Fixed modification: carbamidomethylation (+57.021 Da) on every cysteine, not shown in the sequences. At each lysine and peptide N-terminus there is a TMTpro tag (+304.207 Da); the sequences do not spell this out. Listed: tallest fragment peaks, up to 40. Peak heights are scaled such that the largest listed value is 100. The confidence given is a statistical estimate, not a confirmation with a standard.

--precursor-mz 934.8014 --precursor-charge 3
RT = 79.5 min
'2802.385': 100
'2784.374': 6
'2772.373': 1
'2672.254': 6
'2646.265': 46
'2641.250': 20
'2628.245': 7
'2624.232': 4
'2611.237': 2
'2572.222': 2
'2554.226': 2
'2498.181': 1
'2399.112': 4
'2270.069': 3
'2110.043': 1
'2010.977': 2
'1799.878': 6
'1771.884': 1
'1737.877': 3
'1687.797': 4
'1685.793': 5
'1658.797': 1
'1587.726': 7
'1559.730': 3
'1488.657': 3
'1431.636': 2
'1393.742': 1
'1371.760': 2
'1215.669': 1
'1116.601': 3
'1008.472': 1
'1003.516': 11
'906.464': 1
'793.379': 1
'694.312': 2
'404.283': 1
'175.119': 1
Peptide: VECVGSEGASEGVVLPLVSSNSGSR plus a sodium ion in place of a proton (+21.982 Da), site not determined (confidence 90%)
From protein: Intercellular adhesion molecule 5 (Icam5, D4A435); Position in protein: 605-629; Protein's organism: Rattus norvegicus
Peak annotations: 175.119 = y1, 404.283 = b1, 694.312 = y7, 793.379 = y8, 906.464 = y9, 1003.516 = y10, 1116.601 = y11, 1215.669 = y12, 1371.760 = y14, 1431.636 = b11, 1488.657 = b12, 1559.730 = a13, 1587.726 = b13, 1737.877 = y18, 1771.884 = a15, 1799.878 = b15, 2010.977 = y21, 2110.043 = y22, 2270.069 = y23, 2399.112 = y24, 2611.237 = b24-NH3, 2802.385 = precursor

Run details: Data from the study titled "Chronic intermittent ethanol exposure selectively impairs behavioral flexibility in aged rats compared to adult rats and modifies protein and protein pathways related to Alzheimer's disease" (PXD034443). Biological source: Rattus norvegicus. Sample details: material: hippocampus; time: young adult (8 weeks old at start); tmt mix: ethanol gavage and water gavage rats; fraction: 21. Digestion enzyme: trypsin. The instrument was Q Exactive HF.